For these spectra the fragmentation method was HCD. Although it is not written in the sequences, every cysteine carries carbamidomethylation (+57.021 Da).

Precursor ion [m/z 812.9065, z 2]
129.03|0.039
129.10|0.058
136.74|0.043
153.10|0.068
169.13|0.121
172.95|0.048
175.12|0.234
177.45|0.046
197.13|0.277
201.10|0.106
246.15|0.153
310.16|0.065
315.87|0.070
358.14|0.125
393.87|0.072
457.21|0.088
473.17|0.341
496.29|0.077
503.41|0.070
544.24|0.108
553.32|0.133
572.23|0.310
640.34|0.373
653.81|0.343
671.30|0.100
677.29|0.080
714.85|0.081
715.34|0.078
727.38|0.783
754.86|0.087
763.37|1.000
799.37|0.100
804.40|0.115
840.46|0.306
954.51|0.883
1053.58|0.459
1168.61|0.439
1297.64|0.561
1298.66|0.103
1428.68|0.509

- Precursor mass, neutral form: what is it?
  The calculation (m/z − 1.00728) × 2 returns 1623.798 Da.

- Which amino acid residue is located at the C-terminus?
  It is arginine (R).

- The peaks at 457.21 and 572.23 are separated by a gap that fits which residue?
  For a gap of 115.02, the match is aspartate (D), with residue mass 115.03.

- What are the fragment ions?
  175.12 [y1]; 246.15 [y2]; 496.29 [y4]; 553.32 [y5]; 640.34 [y6]; 727.38 [y7]; 840.46 [y8]; 954.51 [y9]; 1053.58 [y10]; 1168.61 [y11]; 1297.64 [y12]; 1428.68 [y13]; 714.85 [y13++]; 763.37 [y14++]; 197.13 [b2]; 457.21 [b4]; 572.23 [b5]; 671.30 [b6]; 754.86 [y14-NH3++]; 310.16 [b3-H2O]; 169.13 [a2]; 544.24 [a5]; 804.40 [parent-NH3++]; 358.14 [int PME]; 473.17 [int PMED]

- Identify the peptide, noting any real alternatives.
  VPMEDVNLSSGHIAR (confidence 0.99)

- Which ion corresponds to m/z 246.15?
  The ion y2 gives the peak at m/z 246.15; it corresponds to the last 2 residues (AR), charge 1+.

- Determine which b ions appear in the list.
  b2, b4, b5 and b6.

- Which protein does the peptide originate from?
  MORC family CW-type zinc finger protein 1 (MORC1, Q86VD1), residues 779 to 793.